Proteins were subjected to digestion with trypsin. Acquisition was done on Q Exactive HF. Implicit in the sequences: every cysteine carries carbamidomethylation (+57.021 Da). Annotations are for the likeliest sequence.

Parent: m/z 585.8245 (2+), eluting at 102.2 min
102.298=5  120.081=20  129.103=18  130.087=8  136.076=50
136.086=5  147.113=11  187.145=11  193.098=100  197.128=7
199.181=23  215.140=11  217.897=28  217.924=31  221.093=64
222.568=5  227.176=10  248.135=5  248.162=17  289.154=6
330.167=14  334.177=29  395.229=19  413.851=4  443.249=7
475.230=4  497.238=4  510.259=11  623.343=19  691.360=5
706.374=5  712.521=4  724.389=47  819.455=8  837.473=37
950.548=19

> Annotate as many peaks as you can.
y1 +K = 147.11; y2 +T = 248.16; y3 +F = 395.23; y4 +D = 510.26; y5 +L = 623.34; y6 +T = 724.39; y7 +L = 837.47; y8 +L = 950.55; b2 +GY = 221.09; b3 +L = 334.18; y1-H2O = 129.10; y1-NH3 = 130.09; y6-H2O = 706.37; y7-H2O = 819.46; a2 = 193.10; int. LT-CO = 187.15; int. LT-H2O = 197.13; int. LL-CO = 199.18; int. LT = 215.14; int. LL = 227.18; int. TLD = 330.17; int. LTLD = 443.25; imm(F) = 120.08; imm(Y) = 136.08

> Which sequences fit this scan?
GYLLTLDFTK
ID confidence: near certain, 99%
Runners-up: none

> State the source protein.
Lysosome-associated membrane glycoprotein 1 (Lamp1, Q3TX84), residues 91 to 100.

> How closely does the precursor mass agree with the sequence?
Theoretical m/z = 585.8239, thus error = +1.0 ppm.